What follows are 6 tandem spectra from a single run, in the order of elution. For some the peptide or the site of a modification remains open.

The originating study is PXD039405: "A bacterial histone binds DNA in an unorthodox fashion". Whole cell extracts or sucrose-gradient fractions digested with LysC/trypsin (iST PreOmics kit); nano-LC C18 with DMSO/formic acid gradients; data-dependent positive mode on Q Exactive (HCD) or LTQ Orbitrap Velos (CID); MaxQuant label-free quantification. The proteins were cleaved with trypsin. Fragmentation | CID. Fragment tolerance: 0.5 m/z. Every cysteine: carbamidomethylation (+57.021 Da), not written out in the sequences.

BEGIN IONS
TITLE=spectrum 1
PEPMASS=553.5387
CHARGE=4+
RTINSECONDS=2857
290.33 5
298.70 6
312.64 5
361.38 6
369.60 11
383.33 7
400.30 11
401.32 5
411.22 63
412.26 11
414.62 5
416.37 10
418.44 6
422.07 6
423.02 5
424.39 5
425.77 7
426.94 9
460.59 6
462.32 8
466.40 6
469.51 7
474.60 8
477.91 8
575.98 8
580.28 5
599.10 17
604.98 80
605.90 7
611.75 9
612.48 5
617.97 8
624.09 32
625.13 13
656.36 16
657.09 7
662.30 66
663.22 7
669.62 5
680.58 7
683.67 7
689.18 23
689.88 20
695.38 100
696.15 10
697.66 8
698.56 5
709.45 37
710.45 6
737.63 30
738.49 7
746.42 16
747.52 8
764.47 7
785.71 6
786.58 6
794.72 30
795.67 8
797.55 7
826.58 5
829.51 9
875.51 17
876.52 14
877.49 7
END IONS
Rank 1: unassigned

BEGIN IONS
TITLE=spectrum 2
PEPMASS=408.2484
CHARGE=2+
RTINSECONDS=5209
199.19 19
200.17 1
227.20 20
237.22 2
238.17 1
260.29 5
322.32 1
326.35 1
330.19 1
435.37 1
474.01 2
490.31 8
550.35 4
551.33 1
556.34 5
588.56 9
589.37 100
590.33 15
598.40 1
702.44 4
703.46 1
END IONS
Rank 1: LLVN[Deamidated]DLK
Probability correct: 0.95
Mass error: +2.7 ppm
Intensity explained: 87%
Cleavages seen: 4 of 6
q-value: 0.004
Order not fixed by the main ion series: N4-D5, L6-K7
Peaks accounted for:
199.19,a2
227.20,b2
260.29,y2
490.31,y4
556.34,b5
589.37,y5
590.33,y5+i
702.44,y6
703.46,y6+i

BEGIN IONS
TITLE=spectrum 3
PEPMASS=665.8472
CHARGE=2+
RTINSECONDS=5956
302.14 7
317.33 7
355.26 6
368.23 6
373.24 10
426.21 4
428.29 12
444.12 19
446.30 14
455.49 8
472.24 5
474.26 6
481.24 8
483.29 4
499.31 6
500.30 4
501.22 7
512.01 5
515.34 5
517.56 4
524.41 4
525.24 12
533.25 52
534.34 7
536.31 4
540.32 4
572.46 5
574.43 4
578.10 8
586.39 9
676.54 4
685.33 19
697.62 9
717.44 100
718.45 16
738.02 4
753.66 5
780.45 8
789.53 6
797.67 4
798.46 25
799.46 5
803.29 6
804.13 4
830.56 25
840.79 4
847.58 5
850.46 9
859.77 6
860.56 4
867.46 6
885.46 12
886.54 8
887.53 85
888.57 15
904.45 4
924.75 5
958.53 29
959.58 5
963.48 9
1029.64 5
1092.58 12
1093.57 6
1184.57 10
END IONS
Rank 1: ADDAAGLAISEGLK
Probability correct: 0.99
Mass error: +1.7 ppm
Intensity explained: 71%
Cleavages seen: 10 of 13
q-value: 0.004
Specificity: one end was not made by the enzyme
Order not fixed by the main ion series: A1-D3, G12-L13
Peaks accounted for:
302.14,b3
317.33,y3
355.26,b4-H2O
373.24,b4
426.21,b5-H2O
428.29,y4-H2O
444.12,b5
446.30,y4
483.29,b6-H2O
501.22,b6
533.25,y5
534.34,y5+i
685.33,b8
717.44,y7
718.45,y7+i
780.45,b9-H2O
798.46,b9
799.46,b9+i
830.56,y8
867.46,b10-H2O
885.46,b10
886.54,b10+i
887.53,y9
888.57,y9+i
958.53,y10
959.58,y10+i
1029.64,y11
1184.57,b13

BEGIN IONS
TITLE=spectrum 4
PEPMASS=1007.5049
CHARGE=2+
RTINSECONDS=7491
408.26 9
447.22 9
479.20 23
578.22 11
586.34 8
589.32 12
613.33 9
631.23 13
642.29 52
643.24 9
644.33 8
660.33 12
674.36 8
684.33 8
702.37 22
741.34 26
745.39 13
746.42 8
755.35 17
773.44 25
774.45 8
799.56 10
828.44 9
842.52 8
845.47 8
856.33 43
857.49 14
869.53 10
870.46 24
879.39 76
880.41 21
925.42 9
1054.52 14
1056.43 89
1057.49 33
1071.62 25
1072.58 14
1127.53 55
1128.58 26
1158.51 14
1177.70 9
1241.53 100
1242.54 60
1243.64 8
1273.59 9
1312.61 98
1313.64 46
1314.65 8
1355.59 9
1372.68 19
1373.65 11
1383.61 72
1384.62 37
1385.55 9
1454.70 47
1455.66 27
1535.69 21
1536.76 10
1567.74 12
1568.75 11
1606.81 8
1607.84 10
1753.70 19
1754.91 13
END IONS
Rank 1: LFGEIAAANALSDVYAM[Oxidation]GGK
Probability correct: 0.99
Mass error: +3.7 ppm
Intensity explained: 83%
Cleavages seen: 13 of 19
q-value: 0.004
Order not fixed by the main ion series: L1-E4, M17-K20
Peaks accounted for:
408.26,y4
447.22,b4
479.20,y5
613.33,b6-H2O
631.23,b6
642.29,y6
643.24,y6+i
674.36,a7
684.33,b7-H2O
702.37,b7
741.34,y7
745.39,a8
755.35,b8-H2O
773.44,b8
774.45,b8+i
856.33,y8
857.49,y8+i
870.46,b9-NH3
925.42,y9-H2O
1054.52,b11-NH3
1056.43,y10
1057.49,y10+i
1071.62,b11
1072.58,b11+i
1127.53,y11
1128.58,y11+i
1158.51,b12
1241.53,y12
1242.54,y12+i
1273.59,b13
1312.61,y13
1313.64,y13+i
1355.59,b14-NH3
1372.68,b14
1373.65,b14+i
1383.61,y14
1384.62,y14+i
1454.70,y15
1455.66,y15+i
1535.69,b15
1536.76,b15+i
1567.74,y16
1568.75,y16+i
1606.81,b16
1753.70,y18 or b17

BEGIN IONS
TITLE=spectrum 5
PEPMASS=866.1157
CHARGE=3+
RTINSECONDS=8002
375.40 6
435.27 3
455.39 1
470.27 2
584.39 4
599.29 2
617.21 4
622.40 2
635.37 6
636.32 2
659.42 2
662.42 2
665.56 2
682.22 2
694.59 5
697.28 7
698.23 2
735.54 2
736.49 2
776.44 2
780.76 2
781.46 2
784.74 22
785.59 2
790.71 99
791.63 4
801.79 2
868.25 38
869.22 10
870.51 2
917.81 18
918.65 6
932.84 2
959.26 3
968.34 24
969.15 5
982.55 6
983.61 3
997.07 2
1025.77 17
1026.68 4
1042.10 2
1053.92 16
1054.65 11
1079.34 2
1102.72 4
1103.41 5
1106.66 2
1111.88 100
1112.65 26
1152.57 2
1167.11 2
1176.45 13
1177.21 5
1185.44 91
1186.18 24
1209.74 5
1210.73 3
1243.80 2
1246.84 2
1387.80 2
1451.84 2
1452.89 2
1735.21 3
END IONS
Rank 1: no reliable match

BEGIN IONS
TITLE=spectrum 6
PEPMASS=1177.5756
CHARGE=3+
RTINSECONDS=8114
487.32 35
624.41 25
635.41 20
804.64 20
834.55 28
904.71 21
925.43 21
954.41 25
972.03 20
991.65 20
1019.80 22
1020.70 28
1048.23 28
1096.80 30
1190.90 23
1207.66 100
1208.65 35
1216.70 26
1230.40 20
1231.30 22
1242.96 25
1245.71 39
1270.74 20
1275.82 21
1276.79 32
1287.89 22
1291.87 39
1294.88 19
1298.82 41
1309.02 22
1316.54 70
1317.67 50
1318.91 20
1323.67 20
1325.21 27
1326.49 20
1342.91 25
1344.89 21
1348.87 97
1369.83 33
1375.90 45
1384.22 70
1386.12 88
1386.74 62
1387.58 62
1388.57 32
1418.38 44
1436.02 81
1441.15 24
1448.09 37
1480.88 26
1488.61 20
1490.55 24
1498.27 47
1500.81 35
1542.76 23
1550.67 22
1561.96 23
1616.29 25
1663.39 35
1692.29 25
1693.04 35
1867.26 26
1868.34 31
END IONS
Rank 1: IANDFVVGYGLDYQGYYRN[Deamidated]LPYIAQVQNFQ picked at isotope +1
Probability correct: 0.30
Close rivals: IANDFVVGYGLDYQ[Deamidated]GYYRNLPYIAQVQNFQ picked at isotope +1 [0.20]
Peaks accounted for under the best match:
635.41,y5
834.55,y7
1048.23,b18^2
1190.90,y19^2
1207.66,y10
1208.65,y10+i
1291.87,b22^2
1348.87,b23^2
1384.22,b24^2
1386.12,y23^2
1436.02,y24^2
1448.09,b25^2
1561.96,b27^2
1616.29,y27^2
1692.29,b29^2